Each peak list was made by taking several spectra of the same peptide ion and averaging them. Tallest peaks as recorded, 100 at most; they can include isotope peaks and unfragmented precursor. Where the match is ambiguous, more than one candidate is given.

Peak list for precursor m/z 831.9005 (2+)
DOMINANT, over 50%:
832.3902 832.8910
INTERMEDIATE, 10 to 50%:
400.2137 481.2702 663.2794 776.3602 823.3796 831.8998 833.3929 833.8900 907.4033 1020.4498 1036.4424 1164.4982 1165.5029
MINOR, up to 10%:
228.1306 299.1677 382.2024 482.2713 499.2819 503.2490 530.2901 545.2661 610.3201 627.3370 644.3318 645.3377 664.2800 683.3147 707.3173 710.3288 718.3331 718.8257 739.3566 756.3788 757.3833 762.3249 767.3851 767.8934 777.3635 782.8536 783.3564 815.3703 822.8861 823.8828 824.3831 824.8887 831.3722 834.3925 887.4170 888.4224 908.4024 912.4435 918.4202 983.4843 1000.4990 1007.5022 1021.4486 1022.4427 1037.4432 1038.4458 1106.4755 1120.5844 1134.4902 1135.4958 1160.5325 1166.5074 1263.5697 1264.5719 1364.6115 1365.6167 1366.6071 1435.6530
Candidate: NLATVQEMIC[Carbamidomethyl]NVDR
Certainty: confident
Could also be: none close
PTMs: carbamidomethylation on C10
Backbone bonds with an ion: 9 of 13
Residues whose order the peaks leave open: N1-L2, N11-R14
Ions assigned:
228.1306  b2
299.1677  b3
382.2024  b4-H2O
400.2137  b4
481.2702  b5-H2O
482.2713  b5-H2O iso1
499.2819  b5
503.2490  y4
627.3370  b6
663.2794  y5
664.2800  y5 iso1
718.3331  y12^2
718.8257  y12^2 iso1
739.3566  b7-NH3
756.3788  b7
757.3833  b7 iso1
776.3602  y6
777.3635  y6 iso1
822.8861  precursor-H2O^2
823.3796  precursor-NH3^2
823.8828  precursor-NH3^2 iso1
824.3831  precursor-NH3^2 iso2
824.8887  precursor-NH3^2 iso3
831.8998  precursor^2
887.4170  b8
888.4224  b8 iso1
907.4033  y7
908.4024  y7 iso1
1000.4990  b9
1036.4424  y8
1037.4432  y8 iso1
1038.4458  y8 iso2
1160.5325  b10
1164.4982  y9
1165.5029  y9 iso1
1166.5074  y9 iso2
1263.5697  y10
1264.5719  y10 iso1
1364.6115  y11
1365.6167  y11 iso1
1366.6071  y11 iso2
1435.6530  y12

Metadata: The sample originates from Zea mays. Fragmentation mode: CID.